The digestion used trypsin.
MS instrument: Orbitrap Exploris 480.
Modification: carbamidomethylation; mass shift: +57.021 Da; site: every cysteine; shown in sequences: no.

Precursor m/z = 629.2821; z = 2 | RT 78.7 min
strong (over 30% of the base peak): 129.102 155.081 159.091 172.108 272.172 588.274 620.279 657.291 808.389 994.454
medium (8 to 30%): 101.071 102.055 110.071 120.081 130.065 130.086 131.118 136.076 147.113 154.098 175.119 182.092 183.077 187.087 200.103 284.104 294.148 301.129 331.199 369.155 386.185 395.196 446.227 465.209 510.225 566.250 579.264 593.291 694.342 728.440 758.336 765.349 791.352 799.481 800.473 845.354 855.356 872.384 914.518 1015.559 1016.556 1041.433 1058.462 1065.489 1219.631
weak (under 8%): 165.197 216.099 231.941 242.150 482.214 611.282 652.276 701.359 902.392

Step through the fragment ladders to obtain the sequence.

Given a precursor m/z of 629.2821 and a charge of 2+, the neutral mass equals 1256.550 Da.

Stepping through the y ions from the C-terminus, beginning from water plus a proton (19.018):
y1 147.113: +128.095 = K
y2 294.148: +147.035 = M(+15.99)
y3 395.196: +101.048 = T
y4 510.225: +115.029 = D
y5 657.291: +147.066 = F
y6 758.336: +101.045 = T
y7 872.384: +114.048 = N
y8 1058.462: +186.078 = W
Final y -> MH+: 199.09 = a gap consistent with A + Q

b series read N-terminus first; origin at a proton (1.007):
b2 200.103: +199.096 = a gap consistent with A + Q
b3 386.185: +186.082 = W

Partial sequence: {199.096}WNTFDTM[+15.9949]K.

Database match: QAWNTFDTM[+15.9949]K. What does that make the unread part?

- QA: calculated 199.096, observed 199.096
Its calculated mass is 1256.550 Da, and the precursor gives 1256.550.

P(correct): 0.99
Peak assignments: y1+ +K at 147.113, y2+ +M[+15.9949] at 294.148, y3+ +T at 395.196, y4+ +D at 510.225, y5+ +F at 657.291, y6+ +T at 758.336, y7+ +N at 872.384, y8+ +W at 1058.462, b2+ +QA at 200.103, b3+ +W at 386.185, y1-H2O+ at 129.102, y1-NH3+ at 130.086, y3-CH4SO+ at 331.199, y4-CH4SO+ at 446.227, y5-CH4SO+ at 593.291, y6-CH4SO+ at 694.342, y7-CH4SO+ at 808.389, y7-NH3+ at 855.356, y8-NH3+ at 1041.433, b2-H2O+ at 182.092, b2-NH3+ at 183.077, b3-NH3+ at 369.155, b4-H2O+ at 482.214, b7-H2O+ at 845.354, a1+ at 101.071, a2+ at 172.108, parent-H2O++ at 620.279, int(NT) at 216.099, int(WN) at 301.129, imm(F) at 120.081, imm(W) at 159.091